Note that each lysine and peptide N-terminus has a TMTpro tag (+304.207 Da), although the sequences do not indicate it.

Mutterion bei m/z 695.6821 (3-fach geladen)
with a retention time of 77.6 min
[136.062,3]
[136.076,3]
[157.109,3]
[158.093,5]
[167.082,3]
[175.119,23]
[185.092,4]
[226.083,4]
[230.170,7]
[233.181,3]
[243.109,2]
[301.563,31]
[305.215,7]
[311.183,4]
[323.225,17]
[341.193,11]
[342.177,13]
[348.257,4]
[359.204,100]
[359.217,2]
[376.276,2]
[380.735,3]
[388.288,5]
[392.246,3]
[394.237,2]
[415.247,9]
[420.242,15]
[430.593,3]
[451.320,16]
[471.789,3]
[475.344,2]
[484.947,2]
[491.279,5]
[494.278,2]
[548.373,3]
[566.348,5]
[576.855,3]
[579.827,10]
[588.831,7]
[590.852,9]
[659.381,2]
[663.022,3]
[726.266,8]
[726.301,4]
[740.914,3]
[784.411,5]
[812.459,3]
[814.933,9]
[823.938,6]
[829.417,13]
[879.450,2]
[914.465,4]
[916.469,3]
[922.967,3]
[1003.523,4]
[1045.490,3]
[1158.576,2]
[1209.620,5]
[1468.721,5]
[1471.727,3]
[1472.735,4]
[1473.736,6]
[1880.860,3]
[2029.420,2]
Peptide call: DALRS[Phospho]LTDLNQDPSR, probability 0.99
Chemical formula: C77[13C]7H143N24[15N]2O33P
Precursor mass error: +1.0 ppm
Explained intensity: 54%
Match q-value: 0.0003
Source protein: Phospholipid phosphatase-related protein type 4 (Plppr4, Q7TME0)
Order taken from the database: L3-R4, T7-D8, L9-D12, P13-S14
Peak annotations:
[136.062,3] ?
[136.076,3] ?
[157.109,3] y1-H2O
[158.093,5] y1-NH3
[167.082,3] PS-H2O internal
[175.119,23] y1
[185.092,4] PS internal
[226.083,4] ?
[230.170,7] ?
[233.181,3] ?
[243.109,2] NQ internal
[301.563,31] ?
[305.215,7] intact tag
[311.183,4] ?
[323.225,17] ?
[341.193,11] y3-H2O
[342.177,13] y3-NH3
[348.257,4] ?
[359.204,100] y3
[359.217,2] ?
[376.276,2] ?
[380.735,3] b4²⁺
[388.288,5] ?
[392.246,3] a1
[394.237,2] ?
[415.247,9] b5-H3PO4²⁺
[420.242,15] b1
[430.593,3] ?
[451.320,16] ?
[471.789,3] b6-H3PO4²⁺
[475.344,2] ?
[484.947,2] ?
[491.279,5] b2
[494.278,2] ?
[548.373,3] ?
[566.348,5] ?
[576.855,3] ?
[579.827,10] b8-H3PO4²⁺
[588.831,7] ?
[590.852,9] ?
[659.381,2] ?
[663.022,3] precursor-H3PO4³⁺
[726.266,8] ?
[726.301,4] ?
[740.914,3] ?
[784.411,5] y14-H3PO4²⁺
[812.459,3] ?
[814.933,9] b12-H3PO4²⁺
[823.938,6] ?
[829.417,13] y7
[879.450,2] ?
[914.465,4] ?
[916.469,3] ?
[922.967,3] ?
[1003.523,4] ?
[1045.490,3] y9
[1158.576,2] y10
[1209.620,5] ?
[1468.721,5] ?
[1471.727,3] ?
[1472.735,4] ?
[1473.736,6] ?
[1880.860,3] ?
[2029.420,2] ?

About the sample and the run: Sample species: Mus musculus. The sample: material: brain. Cleaved with trypsin. For these measurements the instrument was Q Exactive HF and fragmentation was done by HCD.